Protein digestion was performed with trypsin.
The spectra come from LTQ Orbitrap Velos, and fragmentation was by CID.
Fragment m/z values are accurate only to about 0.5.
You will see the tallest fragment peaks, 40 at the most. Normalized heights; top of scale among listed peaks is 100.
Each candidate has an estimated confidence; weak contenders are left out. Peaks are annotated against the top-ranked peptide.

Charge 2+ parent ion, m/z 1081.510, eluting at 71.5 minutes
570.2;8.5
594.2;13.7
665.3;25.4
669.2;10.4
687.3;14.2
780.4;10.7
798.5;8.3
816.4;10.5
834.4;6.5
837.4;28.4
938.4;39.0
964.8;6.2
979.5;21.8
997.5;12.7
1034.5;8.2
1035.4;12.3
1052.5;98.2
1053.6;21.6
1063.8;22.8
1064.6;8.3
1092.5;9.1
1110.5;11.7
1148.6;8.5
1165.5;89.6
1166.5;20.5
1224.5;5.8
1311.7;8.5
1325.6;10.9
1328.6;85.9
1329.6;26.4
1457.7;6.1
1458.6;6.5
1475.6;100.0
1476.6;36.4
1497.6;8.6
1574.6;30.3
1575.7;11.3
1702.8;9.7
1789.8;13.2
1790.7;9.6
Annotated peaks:
y5: 594.2
y6 +A: 665.3
y7 +D: 780.4
y8 +G: 837.4
y9 +T: 938.4
y10 +N: 1052.5
y11 +L: 1165.5
y12 +Y: 1328.6
y13 +F: 1475.6
y14 +V: 1574.6
y15 +Q: 1702.8
y16 +S: 1789.8
b7: 687.3
b8 +F: 834.4
b9 +Y: 997.5
b10 +L: 1110.5
b11 +N: 1224.5
b12 +T: 1325.6
b14 +GD: 1497.6
y10-NH3: 1035.4
y11-NH3: 1148.6
y12-NH3: 1311.7
y13-H2O: 1457.7
y13-NH3: 1458.6
b6-H2O: 570.2
b7-H2O: 669.2
b8-H2O: 816.4
b9-H2O: 979.5
b10-H2O: 1092.5
y10 13C: 1053.6
y11 13C: 1166.5
y12 13C: 1329.6
y13 13C: 1476.6
y14 13C: 1575.7
y16 13C: 1790.7
Proposed peptides:
- TN[Deamidated]GVSQVFYLNTGDASNFAR, 90%
Molecular formula: C94H140N26O33
Monoisotopic mass: 2161.0076 Da
Matched intensity: 94%
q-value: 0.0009
Residues whose order the peaks leave open: T1-V4, S16-R20